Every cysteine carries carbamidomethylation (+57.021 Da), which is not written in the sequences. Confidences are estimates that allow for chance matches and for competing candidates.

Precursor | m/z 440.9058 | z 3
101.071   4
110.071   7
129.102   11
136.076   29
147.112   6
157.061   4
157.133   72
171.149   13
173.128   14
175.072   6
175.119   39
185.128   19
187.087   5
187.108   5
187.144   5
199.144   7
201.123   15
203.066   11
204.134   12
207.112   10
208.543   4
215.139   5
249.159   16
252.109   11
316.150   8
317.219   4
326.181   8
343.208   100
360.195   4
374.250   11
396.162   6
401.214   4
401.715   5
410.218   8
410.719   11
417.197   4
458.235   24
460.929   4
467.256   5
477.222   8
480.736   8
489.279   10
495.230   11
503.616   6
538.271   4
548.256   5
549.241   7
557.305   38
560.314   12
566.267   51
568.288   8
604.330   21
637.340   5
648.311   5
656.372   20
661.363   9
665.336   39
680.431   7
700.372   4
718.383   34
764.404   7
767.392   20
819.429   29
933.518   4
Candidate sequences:
- NHGSVAVVVDPAR (99%)
PTMs: none
Calculated monoisotopic mass: 1319.6946 Da
Mass error: +0.7 ppm
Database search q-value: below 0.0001
Precursor neutral mass: 1319.696 Da
Order not shown by the fragments: N1-H2, G3-S4, P11-A12
Marked peaks: 175.12 -> y_1+; 343.21 -> y_3+; 458.24 -> y_4+; 557.31 -> y_5+; 656.37 -> y_6+; 252.11 -> b_2+; 396.16 -> b_4+; 495.23 -> b_5+; 566.27 -> b_6+; 665.34 -> b_7+; 764.40 -> b_8+; 326.18 -> y_3-NH3+; 477.22 -> b_5-H2O+; 548.26 -> b_6-H2O+; 549.24 -> b_6-NH3+; 648.31 -> b_7-NH3+; 538.27 -> a_6+; 637.34 -> a_7+; 171.15 -> int VV-CO; 187.11 -> int SV; 199.14 -> int VV; 110.07 -> immonium H
Looks chimeric with: ALSDLTGTADAKR (3+, m/z 440.24): 185.13 -> b_2+; 374.25 -> y_3+; 489.28 -> y_4+; 560.31 -> y_5+; 661.36 -> y_6+; 718.38 -> y_7+; 819.43 -> y_8+

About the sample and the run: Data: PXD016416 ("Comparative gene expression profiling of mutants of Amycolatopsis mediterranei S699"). Organism(s): Amycolatopsis mediterranei S699. Sample details: material: cells. The protease used was trypsin. Data acquired on Q Exactive.